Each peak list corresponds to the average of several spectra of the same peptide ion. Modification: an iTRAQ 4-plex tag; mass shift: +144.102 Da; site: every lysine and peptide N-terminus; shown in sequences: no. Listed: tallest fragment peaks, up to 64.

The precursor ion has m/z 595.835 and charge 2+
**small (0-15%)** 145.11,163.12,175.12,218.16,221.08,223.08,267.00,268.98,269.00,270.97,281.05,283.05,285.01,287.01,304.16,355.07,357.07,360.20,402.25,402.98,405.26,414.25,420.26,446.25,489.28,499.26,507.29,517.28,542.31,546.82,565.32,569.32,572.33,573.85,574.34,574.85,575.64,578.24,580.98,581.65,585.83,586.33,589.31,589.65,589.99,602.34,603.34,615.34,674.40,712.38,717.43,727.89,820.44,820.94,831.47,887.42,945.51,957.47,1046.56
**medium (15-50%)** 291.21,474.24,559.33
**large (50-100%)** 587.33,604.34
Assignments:
145.11  tag ion
218.16  a1
291.21  y1
360.20  b2
402.25  y2-H2O
420.26  y2
446.25  a3
474.24  b3
489.28  y3-H2O
507.29  y3
559.33  a4
569.32  b4-H2O
586.33  y4-H2O
587.33  b4
604.34  y4
717.43  y5
831.47  y6
945.51  y7
Best hit: TNNIPSEK, probability 0.99
Modifications: only the fixed ones; Molecular formula: C45[13C]6H87N13[15N]2O17; Calculated monoisotopic mass: 1189.6546 Da; Intensity explained: 66%; Bond coverage: 7 of 7; Order not fixed by the main ion series: none

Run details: Sample from Plasmodium falciparum. Fragmented by HCD.